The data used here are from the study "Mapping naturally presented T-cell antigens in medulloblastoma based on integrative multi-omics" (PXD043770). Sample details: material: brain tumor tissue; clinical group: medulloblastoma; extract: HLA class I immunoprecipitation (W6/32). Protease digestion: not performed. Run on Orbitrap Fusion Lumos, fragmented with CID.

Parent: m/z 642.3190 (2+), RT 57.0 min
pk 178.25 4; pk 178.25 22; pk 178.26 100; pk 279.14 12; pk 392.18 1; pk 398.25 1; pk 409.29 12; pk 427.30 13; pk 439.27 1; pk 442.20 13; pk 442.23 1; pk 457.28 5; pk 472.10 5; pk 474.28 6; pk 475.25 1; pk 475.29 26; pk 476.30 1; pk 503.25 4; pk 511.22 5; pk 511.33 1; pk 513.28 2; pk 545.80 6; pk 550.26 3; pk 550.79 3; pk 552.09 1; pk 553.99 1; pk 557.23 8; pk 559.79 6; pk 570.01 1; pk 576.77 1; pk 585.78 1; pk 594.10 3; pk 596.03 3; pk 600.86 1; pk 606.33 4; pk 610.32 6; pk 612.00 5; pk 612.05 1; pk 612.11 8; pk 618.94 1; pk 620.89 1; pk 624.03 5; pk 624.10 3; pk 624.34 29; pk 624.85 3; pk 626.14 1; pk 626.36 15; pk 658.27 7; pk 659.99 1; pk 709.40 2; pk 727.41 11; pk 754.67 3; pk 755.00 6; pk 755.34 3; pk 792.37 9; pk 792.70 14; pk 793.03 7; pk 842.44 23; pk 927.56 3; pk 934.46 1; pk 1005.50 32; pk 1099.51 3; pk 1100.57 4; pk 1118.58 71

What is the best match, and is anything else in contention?
LAGRDLTDYLM(+15.99)
Confidence: very strong

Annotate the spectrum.
y2 (279.14), DYL internal (392.18), b4 (398.25), y3 (442.20), b9 2+ (503.25), b5 (513.28), y9 2+ (550.26), b10-H2O 2+ (550.79), y4 (557.23), b10 2+ (559.79), y10-H2O 2+ (576.77), y10 2+ (585.78), p-CH4SO 2+ (610.32), b6 (626.36), y5 (658.27), b7-H2O (709.40), b7 (727.41), b8 (842.44), b9 (1005.50), y9 (1099.51), b10-H2O (1100.57), b10 (1118.58)